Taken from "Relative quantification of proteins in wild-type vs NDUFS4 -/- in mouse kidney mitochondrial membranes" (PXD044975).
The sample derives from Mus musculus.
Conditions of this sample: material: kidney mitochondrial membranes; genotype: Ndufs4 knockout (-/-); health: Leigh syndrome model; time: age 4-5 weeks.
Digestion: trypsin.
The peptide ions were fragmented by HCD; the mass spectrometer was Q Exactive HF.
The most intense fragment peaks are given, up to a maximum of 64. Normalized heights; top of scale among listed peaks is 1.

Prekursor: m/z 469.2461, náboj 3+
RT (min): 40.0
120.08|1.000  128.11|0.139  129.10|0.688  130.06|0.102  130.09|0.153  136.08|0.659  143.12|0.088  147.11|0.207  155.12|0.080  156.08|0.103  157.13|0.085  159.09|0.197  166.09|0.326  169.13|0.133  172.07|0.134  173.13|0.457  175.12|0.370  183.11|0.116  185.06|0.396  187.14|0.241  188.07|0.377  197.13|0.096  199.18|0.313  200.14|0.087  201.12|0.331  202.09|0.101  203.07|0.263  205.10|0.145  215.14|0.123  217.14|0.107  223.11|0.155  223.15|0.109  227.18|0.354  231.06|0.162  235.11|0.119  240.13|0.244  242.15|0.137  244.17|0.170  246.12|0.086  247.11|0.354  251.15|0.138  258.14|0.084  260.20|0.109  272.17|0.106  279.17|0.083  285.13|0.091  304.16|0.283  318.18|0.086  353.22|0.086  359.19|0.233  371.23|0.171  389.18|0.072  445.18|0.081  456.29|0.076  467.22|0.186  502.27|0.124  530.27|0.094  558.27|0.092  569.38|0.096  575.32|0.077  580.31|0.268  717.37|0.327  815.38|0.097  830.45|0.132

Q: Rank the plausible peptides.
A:
#1 QYGNILHLYER - 0.99

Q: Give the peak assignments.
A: Y immonium 136.08, y1 175.12, y2 304.16, y5++ 359.19, b4-H2O 445.18, y3 467.22, b5-H2O 558.27, y4 580.31, y5 717.37, y6 830.45

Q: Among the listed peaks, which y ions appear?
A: y1, y2, y3, y4, y5 and y6.

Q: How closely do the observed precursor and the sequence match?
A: The mass error is +1.0 ppm, as the calculated m/z is 469.2456.

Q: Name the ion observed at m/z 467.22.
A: The signal at m/z 467.22 corresponds to y3, namely the last 3 residues (YER), charge 1+.